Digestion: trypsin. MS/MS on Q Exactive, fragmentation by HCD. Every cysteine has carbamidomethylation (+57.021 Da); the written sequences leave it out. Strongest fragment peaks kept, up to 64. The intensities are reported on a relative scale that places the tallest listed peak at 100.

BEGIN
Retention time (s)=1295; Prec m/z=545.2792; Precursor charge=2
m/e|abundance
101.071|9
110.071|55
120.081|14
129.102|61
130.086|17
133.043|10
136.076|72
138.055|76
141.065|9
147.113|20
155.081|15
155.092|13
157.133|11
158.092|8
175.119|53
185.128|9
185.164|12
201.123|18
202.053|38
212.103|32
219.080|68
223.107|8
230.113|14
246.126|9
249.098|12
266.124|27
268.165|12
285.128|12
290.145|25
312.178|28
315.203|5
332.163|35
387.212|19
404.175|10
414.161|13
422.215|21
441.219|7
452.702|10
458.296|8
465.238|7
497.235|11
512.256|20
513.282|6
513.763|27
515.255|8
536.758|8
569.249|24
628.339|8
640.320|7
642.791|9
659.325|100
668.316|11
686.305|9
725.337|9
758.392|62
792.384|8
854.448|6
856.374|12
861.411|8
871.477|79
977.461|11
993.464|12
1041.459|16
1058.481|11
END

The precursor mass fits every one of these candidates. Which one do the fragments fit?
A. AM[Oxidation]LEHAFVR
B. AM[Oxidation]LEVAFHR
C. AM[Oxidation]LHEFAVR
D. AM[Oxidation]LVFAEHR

Answer: D
Number of matched b and y ions: 5 for A, 6 for B, 5 for C and 9 for D.

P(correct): 0.99
Ions assigned: 659.325 [y_5]; 871.477 [y_7]; 219.080 [b_2]; 758.392 [y_6]; 110.071 [immonium H]; 175.119 [y_1]; 332.163 [b_3]; 312.178 [y_2]; 512.256 [y_4]; 155.081 [b_2-CH4SO]; 120.081 [immonium F]; 268.165 [b_3-CH4SO]; 158.092 [y_1-NH3]; 441.219 [y_3]; 854.448 [y_7-NH3]; 513.282 [precursor-CH4SO++]